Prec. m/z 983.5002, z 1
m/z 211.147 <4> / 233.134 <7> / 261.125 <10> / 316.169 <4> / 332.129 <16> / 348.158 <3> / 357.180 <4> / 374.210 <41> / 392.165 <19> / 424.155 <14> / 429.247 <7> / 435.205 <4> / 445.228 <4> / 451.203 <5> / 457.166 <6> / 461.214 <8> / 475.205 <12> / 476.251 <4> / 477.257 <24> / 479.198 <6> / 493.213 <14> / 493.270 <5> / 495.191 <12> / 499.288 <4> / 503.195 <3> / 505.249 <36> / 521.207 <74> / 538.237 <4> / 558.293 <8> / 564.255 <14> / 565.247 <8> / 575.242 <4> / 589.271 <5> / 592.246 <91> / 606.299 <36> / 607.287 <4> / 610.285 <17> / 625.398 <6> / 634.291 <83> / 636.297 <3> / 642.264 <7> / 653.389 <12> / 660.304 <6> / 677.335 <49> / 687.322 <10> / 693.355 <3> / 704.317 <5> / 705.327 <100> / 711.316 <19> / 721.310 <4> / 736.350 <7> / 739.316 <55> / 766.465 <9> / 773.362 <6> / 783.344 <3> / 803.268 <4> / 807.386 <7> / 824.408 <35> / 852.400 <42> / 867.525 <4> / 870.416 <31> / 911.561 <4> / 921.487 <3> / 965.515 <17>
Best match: LPYMEAFI
ID confidence: high, 90%
Competing matches: PYMEAFIL (very low, 10%)
More than one sequence is compatible with the scan.
Molecular formula: C48H70N8O12S; Backbone bonds with an ion: 7 of 7; Species: Homo sapiens
What each peak is, assuming the first: 211.147 [b_2], 332.129 [MEA internal], 348.158 [EAF internal], 374.210 [b_3], 392.165 [PYM internal], 424.155 [YME internal], 477.257 [a_4], 479.198 [MEAF internal], 495.191 [YMEA internal], 505.249 [b_4], 521.207 [PYME internal], 592.246 [PYMEA internal], 606.299 [a_5], 610.285 [y_5], 634.291 [b_5], 677.335 [a_6], 687.322 [b_6-H2O], 705.327 [b_6], 739.316 [PYMEAF internal], 773.362 [y_6], 824.408 [a_7], 852.400 [b_7], 870.416 [y_7], 965.515 [precursor-H2O]

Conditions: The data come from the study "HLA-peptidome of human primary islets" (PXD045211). organism=Homo sapiens. Conditions of this sample: material: pancreatic islets; clinical group: non-diabetic donor; treatment: none (untreated); extract: HLA class I-bound peptides (W6/32 immunoprecipitation). Which protease was used? None; the peptides were measured undigested. The instrument in this experiment was timsTOF SCP.